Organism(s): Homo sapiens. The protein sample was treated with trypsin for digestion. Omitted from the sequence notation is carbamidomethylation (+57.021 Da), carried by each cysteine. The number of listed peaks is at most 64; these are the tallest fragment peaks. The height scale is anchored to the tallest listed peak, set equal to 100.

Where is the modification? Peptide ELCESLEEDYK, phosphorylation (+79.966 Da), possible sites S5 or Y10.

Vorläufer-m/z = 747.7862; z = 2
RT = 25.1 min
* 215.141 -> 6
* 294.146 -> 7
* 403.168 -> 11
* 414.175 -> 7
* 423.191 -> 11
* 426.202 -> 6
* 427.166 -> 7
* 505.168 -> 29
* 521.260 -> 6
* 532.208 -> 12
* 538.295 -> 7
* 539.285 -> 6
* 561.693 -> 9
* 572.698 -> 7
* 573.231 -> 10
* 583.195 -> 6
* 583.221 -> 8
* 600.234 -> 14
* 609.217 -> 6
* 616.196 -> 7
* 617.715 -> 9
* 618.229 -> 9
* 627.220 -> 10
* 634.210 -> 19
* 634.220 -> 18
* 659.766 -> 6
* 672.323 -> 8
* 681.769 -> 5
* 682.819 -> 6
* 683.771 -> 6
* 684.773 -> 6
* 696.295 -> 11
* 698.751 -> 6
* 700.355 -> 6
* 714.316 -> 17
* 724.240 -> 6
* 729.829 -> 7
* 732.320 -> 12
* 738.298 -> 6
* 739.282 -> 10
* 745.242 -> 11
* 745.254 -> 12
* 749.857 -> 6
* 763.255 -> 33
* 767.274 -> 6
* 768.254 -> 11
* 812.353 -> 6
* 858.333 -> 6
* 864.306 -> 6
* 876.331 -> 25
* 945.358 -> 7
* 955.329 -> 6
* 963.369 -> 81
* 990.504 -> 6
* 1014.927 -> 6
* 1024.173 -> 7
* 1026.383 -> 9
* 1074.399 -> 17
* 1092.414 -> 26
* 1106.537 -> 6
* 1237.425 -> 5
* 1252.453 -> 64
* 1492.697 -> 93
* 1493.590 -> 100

It is Y10, and not S5, that fits y3 at 505.168, y5 at 763.255 and y6 at 876.331. The modification sits at Y10, so the peptide is ELCESLEEDY(ph)K.

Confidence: very strong
Peak labels: 963.369: y7, 1252.453: y9, 763.255: y5, 505.168: y3, 1092.414: y8, 876.331: y6, 634.210: y4, 714.316: b6-18, 1074.399: y8-18, 532.208: b4, 732.320: b6, 745.242: y5-18, 403.168: b3, 739.282: precursor-17^2, 617.715: y9-18^2, 945.358: y7-18, 616.196: y4-18, 215.141: a2, 858.333: y6-18